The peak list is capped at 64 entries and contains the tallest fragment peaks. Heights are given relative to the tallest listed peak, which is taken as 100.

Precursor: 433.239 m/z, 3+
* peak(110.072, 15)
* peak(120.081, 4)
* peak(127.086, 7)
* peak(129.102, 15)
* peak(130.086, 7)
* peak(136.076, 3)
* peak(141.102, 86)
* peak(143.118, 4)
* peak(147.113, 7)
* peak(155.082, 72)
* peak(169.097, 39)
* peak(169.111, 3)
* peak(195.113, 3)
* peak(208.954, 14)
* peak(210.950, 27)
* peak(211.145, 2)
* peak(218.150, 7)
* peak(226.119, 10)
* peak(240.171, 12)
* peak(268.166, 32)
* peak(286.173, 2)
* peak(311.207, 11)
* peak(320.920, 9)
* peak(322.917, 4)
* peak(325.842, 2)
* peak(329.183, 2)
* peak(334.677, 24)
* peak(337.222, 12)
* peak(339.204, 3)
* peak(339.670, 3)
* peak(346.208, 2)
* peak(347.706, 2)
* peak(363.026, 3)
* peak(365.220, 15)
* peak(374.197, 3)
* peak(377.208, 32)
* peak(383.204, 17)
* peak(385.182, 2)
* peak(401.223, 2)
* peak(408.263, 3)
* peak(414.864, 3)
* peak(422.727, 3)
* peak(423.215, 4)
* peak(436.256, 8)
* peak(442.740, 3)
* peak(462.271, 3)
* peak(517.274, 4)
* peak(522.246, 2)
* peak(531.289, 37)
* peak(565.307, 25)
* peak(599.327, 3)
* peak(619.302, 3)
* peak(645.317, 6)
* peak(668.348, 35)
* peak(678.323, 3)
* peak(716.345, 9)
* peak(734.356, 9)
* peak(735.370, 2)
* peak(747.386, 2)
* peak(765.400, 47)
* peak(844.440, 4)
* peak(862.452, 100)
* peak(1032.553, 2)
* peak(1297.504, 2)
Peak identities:
  147.11 y1 +K
  218.15 y2 +A
  346.21 y3 +Q
  531.29 y5 +GQ
  668.35 y6 +H
  334.68 y6^2+
  765.40 y7 +P
  383.20 y7^2+
  862.45 y8 +P
  1032.55 y10 +GL
  565.31 y11^2+ +P
  377.21 y11^3+
  169.10 b2 +PA
  436.26 b5 +PGL
  129.10 y1-H2O
  130.09 y1-NH3
  329.18 y3-NH3
  423.22 y8-NH3^2+
  141.10 a2
  408.26 a5
  127.09 internal-PG-CO
  155.08 internal-PG
  195.11 internal-PP
  211.15 internal-LP
  226.12 internal-APG
  268.17 internal-PGL
  339.20 internal-APGL
  365.22 internal-PGLP
  385.18 internal-GQQA
  462.27 internal-PGLPP
  599.33 internal-PGLPPH
  110.07 imm(H)
Putative IDs:
- PAPGLPPHGQQAK, 0.99
Modifications: none
Formula: C58H92N18O16
Calculated monoisotopic mass: 1296.6939 Da
Share of listed intensity explained: 79%
Backbone bonds with an ion: 9 of 12
Source protein: AT-rich interactive domain-containing protein 3B (ARID3B, Q8IVW6)
Residues: 142-154
Organism: Homo sapiens

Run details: The sample was taken from Homo sapiens. Fragmentation was done with HCD.